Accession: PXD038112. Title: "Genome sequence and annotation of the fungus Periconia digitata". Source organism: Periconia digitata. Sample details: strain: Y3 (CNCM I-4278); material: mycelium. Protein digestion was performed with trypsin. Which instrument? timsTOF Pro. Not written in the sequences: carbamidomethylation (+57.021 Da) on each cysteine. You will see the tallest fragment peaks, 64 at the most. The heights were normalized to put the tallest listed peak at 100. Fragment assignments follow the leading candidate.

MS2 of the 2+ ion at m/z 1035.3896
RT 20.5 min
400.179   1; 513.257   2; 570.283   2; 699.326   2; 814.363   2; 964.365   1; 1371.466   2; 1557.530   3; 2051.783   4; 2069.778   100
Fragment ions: b(4)+ 400.179, b(5)+ 513.257, b(6)+ 570.283, b(7)+ 699.326, b(8)+ 814.363, y(16)++ 964.365, y(11)+ 1371.466, y(13)+ 1557.530, p+ 2069.778
Proposed peptide: AAQELGEDEDEDDDEDFK (0.90)
Modified residues: none
Formula: C83H120N20O42
Monoisotopic mass: 2068.7869 Da
Matched intensity: 97%
Backbone bonds with an ion: 6 of 17
Protein match: Histone chaperone domain-containing protein (PDIGIT_LOCUS4192, A0A9W4U8A6)
Position in protein: 80-97
Organism: Periconia digitata
Measured neutral mass: 2068.765 Da